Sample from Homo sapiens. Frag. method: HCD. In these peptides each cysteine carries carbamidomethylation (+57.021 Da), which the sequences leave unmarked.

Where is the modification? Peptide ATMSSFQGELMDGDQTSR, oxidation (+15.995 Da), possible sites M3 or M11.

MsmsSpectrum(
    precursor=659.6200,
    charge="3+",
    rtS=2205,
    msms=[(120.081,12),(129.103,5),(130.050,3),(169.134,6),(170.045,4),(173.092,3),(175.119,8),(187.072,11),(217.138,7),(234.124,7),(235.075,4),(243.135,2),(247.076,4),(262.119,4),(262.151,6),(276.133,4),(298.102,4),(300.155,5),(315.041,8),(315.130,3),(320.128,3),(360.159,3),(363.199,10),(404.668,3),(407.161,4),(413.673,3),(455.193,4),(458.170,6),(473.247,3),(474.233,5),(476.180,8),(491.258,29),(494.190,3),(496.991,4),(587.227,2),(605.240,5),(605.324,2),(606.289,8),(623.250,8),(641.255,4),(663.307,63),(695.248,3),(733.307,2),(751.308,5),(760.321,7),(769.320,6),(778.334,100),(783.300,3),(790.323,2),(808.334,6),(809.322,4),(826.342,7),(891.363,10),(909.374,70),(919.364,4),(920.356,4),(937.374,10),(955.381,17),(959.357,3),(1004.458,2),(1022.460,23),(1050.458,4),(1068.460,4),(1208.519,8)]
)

The evidence from y8 at 909.374, b9 at 955.381 and y9 at 1022.460 fits M3 and not M11. Modification site M3, peptide ATM(+15.99)SSFQGELMDGDQTSR.

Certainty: 99%
Interpreted peaks: y7 = 778.334, y8 = 909.374, y6 = 663.307, y4 = 491.258, y9 = 1022.460, b9 = 955.381, F immonium = 120.081, internal GE = 187.072, y8-H2O = 891.363, y3 = 363.199, b9-H2O = 937.374, b6-H2O = 623.250, y5 = 606.289, y1 = 175.119, b5-H2O = 476.180, y11 = 1208.519, b8 = 826.342, y7-H2O = 760.321, b7 = 769.320, y2 = 262.151, b8-H2O = 808.334, y4-NH3 = 474.233, internal GEL = 300.155, b7-H2O = 751.308, internal MD = 247.076, b10-H2O = 1050.458, b10 = 1068.460, y8^2 = 455.193, b6 = 641.255, b8-NH3 = 809.322, b4 = 407.161, internal FQ = 276.133, internal M(+15.99)S = 235.075, b5 = 494.190, b3 = 320.128, y4-H2O = 473.247, internal LMD = 360.159, b2 = 173.092, internal QGE = 315.130, internal EL = 243.135